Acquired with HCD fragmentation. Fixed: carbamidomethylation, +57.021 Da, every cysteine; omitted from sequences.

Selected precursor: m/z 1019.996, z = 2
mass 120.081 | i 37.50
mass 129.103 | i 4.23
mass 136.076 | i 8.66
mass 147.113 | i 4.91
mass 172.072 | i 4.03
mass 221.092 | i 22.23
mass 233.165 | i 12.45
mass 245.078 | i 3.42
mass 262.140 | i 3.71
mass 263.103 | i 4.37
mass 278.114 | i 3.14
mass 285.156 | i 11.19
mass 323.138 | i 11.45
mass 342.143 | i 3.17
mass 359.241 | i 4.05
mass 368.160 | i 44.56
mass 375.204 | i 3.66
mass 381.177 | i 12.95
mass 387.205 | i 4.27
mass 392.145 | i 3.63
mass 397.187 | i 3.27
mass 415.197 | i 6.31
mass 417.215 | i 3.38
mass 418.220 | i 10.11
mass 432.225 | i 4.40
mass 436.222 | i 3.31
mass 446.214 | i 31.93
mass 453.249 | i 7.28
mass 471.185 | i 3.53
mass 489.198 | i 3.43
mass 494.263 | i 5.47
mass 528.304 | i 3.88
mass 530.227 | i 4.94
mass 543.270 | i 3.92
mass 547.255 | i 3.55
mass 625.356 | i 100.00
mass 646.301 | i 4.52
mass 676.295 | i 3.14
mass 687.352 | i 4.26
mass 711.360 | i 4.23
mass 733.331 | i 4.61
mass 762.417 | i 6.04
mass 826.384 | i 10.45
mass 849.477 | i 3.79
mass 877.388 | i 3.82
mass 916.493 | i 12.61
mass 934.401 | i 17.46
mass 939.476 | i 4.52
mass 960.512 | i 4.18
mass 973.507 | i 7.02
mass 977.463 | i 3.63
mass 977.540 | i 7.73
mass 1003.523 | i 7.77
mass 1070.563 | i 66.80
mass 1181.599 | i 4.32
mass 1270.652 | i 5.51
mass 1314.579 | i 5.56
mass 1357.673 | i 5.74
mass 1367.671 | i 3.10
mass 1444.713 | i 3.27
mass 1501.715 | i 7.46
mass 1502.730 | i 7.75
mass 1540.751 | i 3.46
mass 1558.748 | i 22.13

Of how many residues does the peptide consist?
Peptide length = 21 residues.

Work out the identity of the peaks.
- y6, 625.356
- y11, 1070.563
- b3, 368.160
- immonium F, 120.081
- int(PGPGH), 446.214
- b2, 221.092
- y17, 1558.748
- int(EPGP), 381.177
- y9, 916.493
- immonium Y, 136.076
- y16 13C, 1502.730
- y16, 1501.715
- y10, 973.507
- y7, 762.417
- y14, 1357.673
- y13, 1270.652
- int(PPADL), 494.263
- y12-H2O, 1181.599
- int(PGPGHP), 543.270
- y5, 528.304
- int(GFIG), 375.204
- y17-H2O, 1540.751
- y15, 1444.713

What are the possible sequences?
YGFIGGSSAEPGPGHPPADLI 0.99